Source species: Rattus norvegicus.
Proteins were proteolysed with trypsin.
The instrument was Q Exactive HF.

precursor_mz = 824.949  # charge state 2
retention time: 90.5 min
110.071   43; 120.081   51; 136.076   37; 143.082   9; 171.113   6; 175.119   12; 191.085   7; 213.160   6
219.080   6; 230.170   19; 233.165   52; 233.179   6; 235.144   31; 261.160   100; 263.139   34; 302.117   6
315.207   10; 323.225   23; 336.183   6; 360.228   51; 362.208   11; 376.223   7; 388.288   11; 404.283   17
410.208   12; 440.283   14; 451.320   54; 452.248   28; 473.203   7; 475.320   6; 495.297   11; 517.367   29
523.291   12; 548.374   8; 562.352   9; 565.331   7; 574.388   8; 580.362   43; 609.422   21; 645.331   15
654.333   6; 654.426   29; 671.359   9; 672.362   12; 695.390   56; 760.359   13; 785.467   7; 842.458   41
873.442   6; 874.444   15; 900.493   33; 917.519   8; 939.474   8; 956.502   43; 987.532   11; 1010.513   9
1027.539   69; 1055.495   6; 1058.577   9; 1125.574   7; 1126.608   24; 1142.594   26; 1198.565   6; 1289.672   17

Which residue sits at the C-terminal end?
Lysine, symbol K.

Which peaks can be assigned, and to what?
mz,ion
120.081,immonium F
136.076,immonium Y
171.113,internal VA
213.160,internal LV
233.165,a2
235.144,internal VY-CO
261.160,b2
263.139,internal VY
360.228,b3
362.208,internal VYV
376.223,internal LVY
451.320,y1
495.297,a4
523.291,b4
562.352,y2-H2O
580.362,y2
695.390,y3
842.458,y4
939.474,y5-NH3
956.502,y5
1010.513,y6-NH3
1027.539,y6
1126.608,y7
1289.672,y8

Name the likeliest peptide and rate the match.
FLVYVANFDEK(tmtpro)
How sure: confident
Next best: none

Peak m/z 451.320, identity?
The peak at m/z 451.320 is y1: the last residue (K), charge 1+.